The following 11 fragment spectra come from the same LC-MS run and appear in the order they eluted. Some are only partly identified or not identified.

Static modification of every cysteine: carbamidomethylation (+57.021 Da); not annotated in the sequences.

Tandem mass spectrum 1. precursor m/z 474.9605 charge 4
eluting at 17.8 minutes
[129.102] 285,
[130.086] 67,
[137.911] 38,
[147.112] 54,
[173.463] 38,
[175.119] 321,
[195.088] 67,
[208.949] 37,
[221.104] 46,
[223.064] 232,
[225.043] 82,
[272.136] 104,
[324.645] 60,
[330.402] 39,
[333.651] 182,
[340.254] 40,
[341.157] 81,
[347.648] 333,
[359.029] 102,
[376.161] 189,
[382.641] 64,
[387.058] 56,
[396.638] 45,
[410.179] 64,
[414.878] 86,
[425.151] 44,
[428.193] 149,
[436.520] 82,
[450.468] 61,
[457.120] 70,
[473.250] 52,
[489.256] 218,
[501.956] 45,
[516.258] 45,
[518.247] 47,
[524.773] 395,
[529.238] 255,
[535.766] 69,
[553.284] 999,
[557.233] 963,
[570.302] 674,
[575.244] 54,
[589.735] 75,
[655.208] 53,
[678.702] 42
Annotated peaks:
mz,ion
175.12,y1
195.09,HG internal
272.14,b2
341.16,b3-H3PO4
347.65,b6-H3PO4(2+)
376.16,b7-H3PO4(2+)
396.64,b6(2+)
414.88,y13(3+)
425.15,b7(2+)
428.19,b4-H3PO4
450.47,prec-H3PO4(4+)
473.25,y5
489.26,y10(2+)
516.26,y11-NH3(2+)
524.77,y11(2+)
553.28,y12(2+)
557.23,b5-H3PO4
570.30,y6
655.21,b5
Candidates:
  RDS(+79.97)SEHGAGGHRPGGPSR: fair, 75%
  RDSS(+79.97)EHGAGGHRPGGPSR: speculative, 20%
These differ only in where the modification sits.
Taxon: Mus musculus

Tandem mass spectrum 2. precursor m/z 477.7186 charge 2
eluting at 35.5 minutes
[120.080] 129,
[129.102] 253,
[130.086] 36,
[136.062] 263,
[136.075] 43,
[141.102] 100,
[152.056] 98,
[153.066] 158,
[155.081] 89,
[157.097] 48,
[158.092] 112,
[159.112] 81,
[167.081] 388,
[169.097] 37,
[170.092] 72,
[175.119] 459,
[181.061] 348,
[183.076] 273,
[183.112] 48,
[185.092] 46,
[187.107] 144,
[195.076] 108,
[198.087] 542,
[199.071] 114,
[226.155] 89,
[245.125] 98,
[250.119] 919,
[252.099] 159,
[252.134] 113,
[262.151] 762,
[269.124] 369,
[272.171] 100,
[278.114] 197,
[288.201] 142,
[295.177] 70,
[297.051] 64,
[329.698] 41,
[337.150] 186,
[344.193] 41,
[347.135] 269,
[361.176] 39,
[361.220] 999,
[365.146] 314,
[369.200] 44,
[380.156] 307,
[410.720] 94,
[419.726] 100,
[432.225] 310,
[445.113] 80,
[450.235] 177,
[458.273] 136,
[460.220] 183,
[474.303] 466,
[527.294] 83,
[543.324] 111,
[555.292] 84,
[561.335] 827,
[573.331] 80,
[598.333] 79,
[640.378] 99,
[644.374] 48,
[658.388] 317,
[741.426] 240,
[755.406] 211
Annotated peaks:
mz,ion
158.09,y1-NH3
175.12,y1
199.07,b2-H3PO4
245.13,y2-NH3
262.15,y2
297.05,b2
329.70,y6(2+)
344.19,y3-NH3
361.22,y3
474.30,y4
543.32,y5-H2O
561.34,y5
640.38,y6-H2O
658.39,y6
Candidates:
  ES(+79.97)PSLVSR: firm, 99%
Cleavages seen: 6 of 7
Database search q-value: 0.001
Taxon: Mus musculus

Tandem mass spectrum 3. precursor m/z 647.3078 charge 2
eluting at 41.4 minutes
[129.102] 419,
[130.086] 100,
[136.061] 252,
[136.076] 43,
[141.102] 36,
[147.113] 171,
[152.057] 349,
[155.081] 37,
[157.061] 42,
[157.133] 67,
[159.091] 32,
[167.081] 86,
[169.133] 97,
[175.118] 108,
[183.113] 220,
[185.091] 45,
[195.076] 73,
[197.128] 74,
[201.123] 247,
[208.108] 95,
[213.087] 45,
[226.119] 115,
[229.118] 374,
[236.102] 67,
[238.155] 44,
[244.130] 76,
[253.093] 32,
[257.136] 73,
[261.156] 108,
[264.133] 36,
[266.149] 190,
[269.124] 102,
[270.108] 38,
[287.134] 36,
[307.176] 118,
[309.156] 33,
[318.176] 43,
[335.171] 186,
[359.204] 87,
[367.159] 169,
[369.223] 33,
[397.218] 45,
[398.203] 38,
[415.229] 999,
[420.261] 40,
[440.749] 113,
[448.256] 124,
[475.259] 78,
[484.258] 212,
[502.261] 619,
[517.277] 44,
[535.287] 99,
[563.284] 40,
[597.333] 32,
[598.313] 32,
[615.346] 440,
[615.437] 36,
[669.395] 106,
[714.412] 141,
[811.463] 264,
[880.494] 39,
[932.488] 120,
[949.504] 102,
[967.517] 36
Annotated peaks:
mz,ion
129.10,y1-H2O
130.09,y1-NH3
147.11,y1
155.08,PG internal
167.08,SP-H2O internal
169.13,PV-CO internal
185.09,SP internal
197.13,PV internal
201.12,a2
229.12,b2
244.13,y2-NH3
261.16,y2
269.12,PGN internal
318.18,y3
397.22,y4-H2O
398.20,y4-NH3
415.23,y4
440.75,y9-H3PO4(2+)
502.26,y5
597.33,y6-H2O
598.31,prec-H3PO4(2+)
615.35,y6
714.41,y7
811.46,y8
880.49,y9-H3PO4
967.52,y10-H3PO4
Candidates:
  LDSS(+79.97)PVLSPGNK: good, 95%
Cleavages seen: 9 of 11
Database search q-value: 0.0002
Taxon: Mus musculus

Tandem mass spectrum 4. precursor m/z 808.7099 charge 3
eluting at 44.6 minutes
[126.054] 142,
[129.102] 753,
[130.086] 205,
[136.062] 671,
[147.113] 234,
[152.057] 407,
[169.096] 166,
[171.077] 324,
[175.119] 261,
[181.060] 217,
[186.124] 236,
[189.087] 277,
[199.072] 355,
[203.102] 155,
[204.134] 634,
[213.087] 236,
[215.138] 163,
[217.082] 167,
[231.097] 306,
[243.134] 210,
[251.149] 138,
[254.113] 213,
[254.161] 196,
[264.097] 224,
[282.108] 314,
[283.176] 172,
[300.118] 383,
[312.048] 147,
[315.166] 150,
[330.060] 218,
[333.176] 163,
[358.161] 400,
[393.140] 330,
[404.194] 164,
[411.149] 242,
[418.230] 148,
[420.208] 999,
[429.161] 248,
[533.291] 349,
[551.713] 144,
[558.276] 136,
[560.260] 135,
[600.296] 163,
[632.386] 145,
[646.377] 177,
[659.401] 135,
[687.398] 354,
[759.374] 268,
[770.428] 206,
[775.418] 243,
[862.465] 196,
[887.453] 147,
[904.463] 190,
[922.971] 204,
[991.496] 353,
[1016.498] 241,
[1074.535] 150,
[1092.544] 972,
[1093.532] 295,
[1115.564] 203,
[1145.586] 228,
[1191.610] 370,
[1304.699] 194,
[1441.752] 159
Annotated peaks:
mz,ion
129.10,y1-H2O
130.09,y1-NH3
147.11,y1
186.12,y2-H2O
189.09,a2
199.07,b2-H2O
203.10,TE-CO internal
204.13,y2
213.09,TE-H2O internal
215.14,EL-CO internal
217.08,b2
231.10,TE internal
243.13,EL internal
251.15,HL internal
283.18,PGK internal
300.12,b3-H2O
315.17,y3-H2O
333.18,y3
420.21,y4
429.16,b4-H2O
533.29,y5
551.71,b10-H2O(2+)
632.39,PGKHLV internal
646.38,y6
775.42,y7
862.47,y16(2+)
904.46,y8
991.50,y9
1074.54,y10-H2O
1092.54,y10
1191.61,y11
1304.70,y12
1441.75,y13
Candidates:
  ESTESS(+79.97)PGKHLVTSEELISEGK: fair, 75%
  ESTES(+79.97)SPGKHLVTSEELISEGK: speculative, 15%
  EST(+79.97)ESSPGKHLVTSEELISEGK: speculative, 5%
These differ only in where the modification sits.
Taxon: Mus musculus

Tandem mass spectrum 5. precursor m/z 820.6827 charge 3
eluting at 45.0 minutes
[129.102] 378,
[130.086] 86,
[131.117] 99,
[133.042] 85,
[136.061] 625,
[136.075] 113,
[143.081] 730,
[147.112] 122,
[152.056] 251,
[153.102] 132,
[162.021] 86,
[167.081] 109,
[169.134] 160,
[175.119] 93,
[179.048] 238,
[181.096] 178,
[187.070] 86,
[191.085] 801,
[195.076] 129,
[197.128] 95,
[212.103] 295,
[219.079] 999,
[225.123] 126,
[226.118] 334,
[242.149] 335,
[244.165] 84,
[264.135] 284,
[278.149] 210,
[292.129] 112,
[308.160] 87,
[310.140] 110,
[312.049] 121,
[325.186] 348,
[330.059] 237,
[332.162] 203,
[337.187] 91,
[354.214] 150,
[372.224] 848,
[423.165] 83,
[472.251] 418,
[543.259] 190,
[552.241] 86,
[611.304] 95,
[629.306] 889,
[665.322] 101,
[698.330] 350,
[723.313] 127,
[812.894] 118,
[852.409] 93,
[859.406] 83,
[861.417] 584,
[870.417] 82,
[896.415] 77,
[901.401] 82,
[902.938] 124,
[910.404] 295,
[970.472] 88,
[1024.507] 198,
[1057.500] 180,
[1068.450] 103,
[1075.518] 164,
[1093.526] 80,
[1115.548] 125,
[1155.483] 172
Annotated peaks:
mz,ion
129.10,y1-H2O
130.09,y1-NH3
133.04,imm C(cam)
147.11,y1
191.09,a2
219.08,b2
226.12,PQ internal
242.15,LQ internal
310.14,PPD internal
332.16,b3
354.21,y3-H2O
372.22,y3
423.17,LQT(+79.97) internal
543.26,b5-H3PO4
552.24,PPDQN internal
629.31,y5
665.32,PPDQNL internal
698.33,y6-H3PO4
812.89,y15-H3PO4(2+)
861.42,y16-H3PO4(2+)
901.40,y16-H2O(2+)
910.40,y16(2+)
970.47,y9-H3PO4
1057.50,y10-H3PO4
1068.45,y9
1155.48,y10
Candidates:
  SMLQT(+79.97)PPDQNLSGSKS(+79.97)PCPQK: good, 95%
Cleavages seen: 8 of 20
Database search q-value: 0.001
Taxon: Mus musculus

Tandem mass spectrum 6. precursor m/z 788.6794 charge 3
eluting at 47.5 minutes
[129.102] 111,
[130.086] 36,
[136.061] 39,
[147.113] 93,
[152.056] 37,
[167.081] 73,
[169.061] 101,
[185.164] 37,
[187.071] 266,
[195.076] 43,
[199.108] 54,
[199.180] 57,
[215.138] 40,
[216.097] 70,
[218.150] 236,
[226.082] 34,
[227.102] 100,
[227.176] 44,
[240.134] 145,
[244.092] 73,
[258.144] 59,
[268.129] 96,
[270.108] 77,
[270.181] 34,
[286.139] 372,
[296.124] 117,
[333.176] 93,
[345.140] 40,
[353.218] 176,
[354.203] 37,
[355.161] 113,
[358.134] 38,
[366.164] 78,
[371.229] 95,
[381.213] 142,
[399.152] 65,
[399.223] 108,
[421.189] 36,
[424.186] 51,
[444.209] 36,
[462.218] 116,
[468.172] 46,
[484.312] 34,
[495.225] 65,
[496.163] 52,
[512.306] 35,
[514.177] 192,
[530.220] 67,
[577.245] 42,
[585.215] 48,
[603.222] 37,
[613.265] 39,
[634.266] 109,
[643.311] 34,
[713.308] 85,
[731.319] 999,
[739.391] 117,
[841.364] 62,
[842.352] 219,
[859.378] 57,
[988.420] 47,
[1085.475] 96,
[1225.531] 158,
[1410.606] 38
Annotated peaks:
mz,ion
129.10,y1-H2O
130.09,y1-NH3
147.11,y1
169.06,b2-H2O
187.07,b2
199.11,PE-CO internal
199.18,IL-CO internal
215.14,LT internal
216.10,TN internal
218.15,y2
226.08,NE-H2O internal
227.10,PE internal
227.18,IL internal
244.09,NE internal
258.14,a3
268.13,b3-H2O
270.11,PGD internal
270.18,GVI internal
286.14,b3
333.18,y3
345.14,TNE internal
355.16,PEQ internal
358.13,NEN internal
366.16,y7(2+)
371.23,a4
381.21,b4-H2O
399.15,PGDE internal
399.22,b4
421.19,y8-H2O(2+)
444.21,y4-H2O
462.22,y4
484.31,a5
512.31,b5
514.18,PGDED internal
577.25,y5
585.22,PGDEDA internal
613.27,y12-H3PO4(2+)
634.27,y6
713.31,y7-H2O
731.32,y7
841.36,y8-H2O
842.35,y8-NH3
859.38,y8
988.42,y9
1085.48,y10
1225.53,y12-H3PO4
1410.61,y14-H3PO4
Candidates:
  EGVILTNENAAS(+79.97)PEQPGDEDAK: firm, 99%
Cleavages seen: 14 of 21
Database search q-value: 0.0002
Taxon: Mus musculus

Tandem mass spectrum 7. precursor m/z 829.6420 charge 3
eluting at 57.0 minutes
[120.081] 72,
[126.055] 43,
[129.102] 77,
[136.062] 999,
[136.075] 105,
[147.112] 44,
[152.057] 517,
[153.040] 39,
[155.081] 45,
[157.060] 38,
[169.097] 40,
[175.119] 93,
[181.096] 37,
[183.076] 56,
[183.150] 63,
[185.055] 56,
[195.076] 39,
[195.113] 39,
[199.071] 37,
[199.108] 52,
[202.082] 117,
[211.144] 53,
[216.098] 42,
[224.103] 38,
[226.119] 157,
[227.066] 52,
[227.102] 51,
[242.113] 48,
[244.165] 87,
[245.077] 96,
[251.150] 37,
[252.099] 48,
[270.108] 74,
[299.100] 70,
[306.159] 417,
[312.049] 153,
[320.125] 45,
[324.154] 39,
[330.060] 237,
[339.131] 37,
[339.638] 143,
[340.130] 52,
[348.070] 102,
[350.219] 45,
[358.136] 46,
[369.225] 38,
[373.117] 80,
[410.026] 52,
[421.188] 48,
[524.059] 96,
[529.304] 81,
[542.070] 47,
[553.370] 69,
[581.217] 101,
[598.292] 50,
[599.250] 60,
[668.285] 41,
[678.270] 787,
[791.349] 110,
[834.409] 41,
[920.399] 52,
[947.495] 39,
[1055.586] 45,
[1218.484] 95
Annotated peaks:
mz,ion
136.08,imm Y
175.12,y1
185.06,b2-NH3
202.08,b2
306.16,y2
339.64,y5(2+)
358.14,b4-H2O
373.12,PCD internal
421.19,y3
581.22,y4
678.27,y5
791.35,y6
920.40,y7
1218.48,y11-H3PO4
Candidates:
  SNSSYLGSDEMGS(+79.97)GDELPCDMR: fair, 65%
  SNSS(+79.97)YLGSDEMGSGDELPCDMR: speculative, 10%
  SNS(+79.97)SYLGSDEMGSGDELPCDMR: speculative, 5%
  something unlisted: speculative, 20%
These differ only in where the modification sits.
Taxon: Mus musculus

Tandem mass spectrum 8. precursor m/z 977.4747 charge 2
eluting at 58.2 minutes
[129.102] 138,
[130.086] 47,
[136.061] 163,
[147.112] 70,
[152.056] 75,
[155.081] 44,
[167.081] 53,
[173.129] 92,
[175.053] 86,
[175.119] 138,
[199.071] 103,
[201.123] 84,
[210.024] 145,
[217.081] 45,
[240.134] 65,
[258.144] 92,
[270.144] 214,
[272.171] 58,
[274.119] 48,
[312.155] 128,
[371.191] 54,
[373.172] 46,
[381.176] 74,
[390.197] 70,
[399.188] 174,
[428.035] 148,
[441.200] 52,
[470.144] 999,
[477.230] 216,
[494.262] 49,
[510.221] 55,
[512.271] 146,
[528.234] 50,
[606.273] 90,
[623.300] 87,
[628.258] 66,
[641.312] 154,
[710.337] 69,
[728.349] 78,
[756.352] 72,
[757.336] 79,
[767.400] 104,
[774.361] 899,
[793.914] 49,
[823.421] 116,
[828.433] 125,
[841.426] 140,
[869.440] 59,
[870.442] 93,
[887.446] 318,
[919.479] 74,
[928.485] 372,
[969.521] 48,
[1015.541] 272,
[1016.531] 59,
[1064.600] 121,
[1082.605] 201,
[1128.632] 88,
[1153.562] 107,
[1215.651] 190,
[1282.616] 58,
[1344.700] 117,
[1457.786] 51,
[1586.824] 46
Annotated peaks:
mz,ion
129.10,y1-H2O
130.09,y1-NH3
147.11,y1
173.13,a2
199.07,ES-H2O internal
201.12,b2
217.08,ES internal
258.14,y2-H2O
270.14,b3-H3PO4
373.17,y3-NH3
390.20,y3
399.19,b4-H3PO4
477.23,y4
512.27,b5-H3PO4
606.27,y5
628.26,PAESNE internal
641.31,b6-H3PO4
728.35,b7-H3PO4
756.35,y7-H2O
757.34,y7-NH3
774.36,y7
793.91,y14(2+)
828.43,y15-H3PO4(2+)
841.43,b8-H3PO4
869.44,y8-H2O
887.45,y8
928.49,prec-H3PO4(2+)
969.52,b9-H3PO4
1015.54,y9
1082.61,b10-H3PO4
1128.63,y10
1215.65,y11
1344.70,y12
1457.79,y13
1586.82,y14
Candidates:
  SLS(+79.97)ELESLKLPAESNEK: firm, 98%
Cleavages seen: 13 of 16
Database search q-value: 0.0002
Taxon: Mus musculus

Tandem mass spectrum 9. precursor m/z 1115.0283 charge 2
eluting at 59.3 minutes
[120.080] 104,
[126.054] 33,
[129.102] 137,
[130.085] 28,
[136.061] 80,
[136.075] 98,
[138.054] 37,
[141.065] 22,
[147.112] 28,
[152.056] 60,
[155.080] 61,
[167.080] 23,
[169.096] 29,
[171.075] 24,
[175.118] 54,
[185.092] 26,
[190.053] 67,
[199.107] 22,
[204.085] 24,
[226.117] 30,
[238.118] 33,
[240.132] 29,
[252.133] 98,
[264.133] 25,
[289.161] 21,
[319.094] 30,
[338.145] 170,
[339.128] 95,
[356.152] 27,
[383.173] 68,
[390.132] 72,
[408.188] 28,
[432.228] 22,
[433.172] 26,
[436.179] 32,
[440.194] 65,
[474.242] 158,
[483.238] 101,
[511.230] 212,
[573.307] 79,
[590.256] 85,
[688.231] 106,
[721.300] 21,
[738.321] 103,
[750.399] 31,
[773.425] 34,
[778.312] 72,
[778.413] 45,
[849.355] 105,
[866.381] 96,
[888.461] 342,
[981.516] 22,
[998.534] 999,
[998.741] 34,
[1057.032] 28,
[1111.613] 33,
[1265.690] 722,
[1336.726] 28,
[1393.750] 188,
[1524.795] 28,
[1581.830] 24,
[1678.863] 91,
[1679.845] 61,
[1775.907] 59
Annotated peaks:
mz,ion
155.08,PG internal
169.10,AP internal
175.12,y1
226.12,GAP internal
252.13,PPG internal
289.16,y3
356.15,b4-H3PO4
383.17,PPGM internal
440.19,PPGMG internal
474.24,y6
511.23,PPGMGA internal
573.31,y7
688.23,b7-NH3
738.32,b8-H3PO4
773.43,y9
866.38,b10-H3PO4
888.46,y21(2+)
981.52,y12-NH3
998.53,y12
1111.61,y13
1265.69,y15
1336.73,y16
1393.75,y17
1524.80,y18
1678.86,y20
1775.91,y21
Candidates:
  QSGT(+79.97)PPGMGAPGIPGASIVGGAGGR: fair, 80%
  QS(+79.97)GTPPGMGAPGIPGASIVGGAGGR: speculative, 15%
These differ only in where the modification sits.
Taxon: Mus musculus

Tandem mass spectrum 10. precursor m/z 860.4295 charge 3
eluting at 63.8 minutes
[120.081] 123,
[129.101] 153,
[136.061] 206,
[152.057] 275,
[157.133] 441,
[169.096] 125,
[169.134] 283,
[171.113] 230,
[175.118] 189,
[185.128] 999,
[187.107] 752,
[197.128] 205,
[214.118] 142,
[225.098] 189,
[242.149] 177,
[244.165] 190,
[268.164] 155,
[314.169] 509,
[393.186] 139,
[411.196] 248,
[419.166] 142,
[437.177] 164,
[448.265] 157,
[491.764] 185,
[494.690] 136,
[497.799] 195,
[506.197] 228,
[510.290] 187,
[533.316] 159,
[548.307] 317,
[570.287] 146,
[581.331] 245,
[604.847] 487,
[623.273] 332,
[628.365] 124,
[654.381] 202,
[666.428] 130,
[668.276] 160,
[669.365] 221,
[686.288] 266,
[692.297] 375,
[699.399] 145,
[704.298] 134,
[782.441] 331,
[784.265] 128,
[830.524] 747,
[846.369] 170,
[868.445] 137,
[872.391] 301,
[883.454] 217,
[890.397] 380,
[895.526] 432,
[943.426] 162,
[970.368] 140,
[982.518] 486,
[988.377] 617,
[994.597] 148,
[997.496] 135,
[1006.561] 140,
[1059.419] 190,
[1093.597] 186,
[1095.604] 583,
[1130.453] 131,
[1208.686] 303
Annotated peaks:
mz,ion
157.13,a2
169.10,y2-H2O
169.13,PV-CO internal
171.11,VA internal
185.13,b2
187.11,y2
197.13,PV internal
214.12,AAA internal
225.10,HS internal
242.15,VAA internal
268.16,PVA internal
314.17,b3
393.19,y4-H2O
411.20,y4
437.18,PDHS internal
494.69,y9(2+)
510.29,b5
570.29,PVASSQ internal
581.33,b6
623.27,y6
686.29,y14(2+)
692.30,y7-H3PO4
883.45,b9
890.40,y9-H3PO4
970.37,y9-H2O
982.52,b10
988.38,y9
1059.42,y10
1095.60,b11
1130.45,y11
1208.69,b12
Candidates:
  LAEPVASSQVLIVAAAAPTS(+79.97)PDHSPA: firm, 98%
Cleavages seen: 14 of 25
Taxon: Mus musculus

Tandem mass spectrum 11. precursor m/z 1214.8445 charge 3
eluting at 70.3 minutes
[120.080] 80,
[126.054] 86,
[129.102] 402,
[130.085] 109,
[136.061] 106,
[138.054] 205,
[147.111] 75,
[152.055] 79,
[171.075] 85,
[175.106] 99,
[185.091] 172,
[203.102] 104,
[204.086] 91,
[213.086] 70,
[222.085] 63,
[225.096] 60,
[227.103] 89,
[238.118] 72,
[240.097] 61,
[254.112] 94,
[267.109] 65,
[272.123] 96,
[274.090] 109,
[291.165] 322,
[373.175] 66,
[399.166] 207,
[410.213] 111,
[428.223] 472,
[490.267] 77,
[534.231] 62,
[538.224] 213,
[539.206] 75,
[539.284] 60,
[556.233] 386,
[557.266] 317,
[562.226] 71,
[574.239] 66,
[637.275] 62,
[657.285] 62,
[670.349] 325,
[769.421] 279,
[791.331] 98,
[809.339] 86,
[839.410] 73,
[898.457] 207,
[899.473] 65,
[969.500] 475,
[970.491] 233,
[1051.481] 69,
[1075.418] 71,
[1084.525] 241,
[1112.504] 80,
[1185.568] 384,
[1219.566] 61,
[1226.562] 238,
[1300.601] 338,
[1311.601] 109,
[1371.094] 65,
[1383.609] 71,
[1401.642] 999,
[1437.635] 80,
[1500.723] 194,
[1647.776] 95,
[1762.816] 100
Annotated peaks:
mz,ion
120.08,imm F
129.10,y1-H2O
130.09,y1-NH3
147.11,y1
175.11,a2
185.09,b2-H2O
203.10,b2
213.09,PD internal
225.10,HS internal
267.11,EH internal
272.12,b3-H2O
291.17,y3
373.18,b4-H2O
399.17,PDW internal
410.21,y4-H2O
428.22,y4
490.27,KDFV internal
557.27,y5
562.23,PDWY internal
574.24,b6-H2O
670.35,y6
769.42,y7
898.46,y8
969.50,y9
1084.53,y10
1185.57,y11
1226.56,y21(2+)
1300.60,y12
1401.64,y13
1500.72,y14
1647.78,y15
1762.82,y16
Candidates:
  TTSTSNPS(+79.97)S(+79.97)PAPDWYKDFVTDTDAEVLEHSGK: speculative, 30%
  TTSTS(+79.97)NPSS(+79.97)PAPDWYKDFVTDTDAEVLEHSGK: speculative, 25%
  TTS(+79.97)TSNPSS(+79.97)PAPDWYKDFVTDTDAEVLEHSGK: speculative, 15%
  TTSTS(+79.97)NPS(+79.97)SPAPDWYKDFVTDTDAEVLEHSGK: speculative, 10%
  something unlisted: speculative, 20%
These differ only in where the modification sits.

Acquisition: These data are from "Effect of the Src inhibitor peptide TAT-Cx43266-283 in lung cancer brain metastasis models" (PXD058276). Sample source (organism): Mus musculus. Sample details: extract: phosphopeptides (titanium dioxide enrichment). enzyme=trypsin. These spectra were measured on Q Exactive.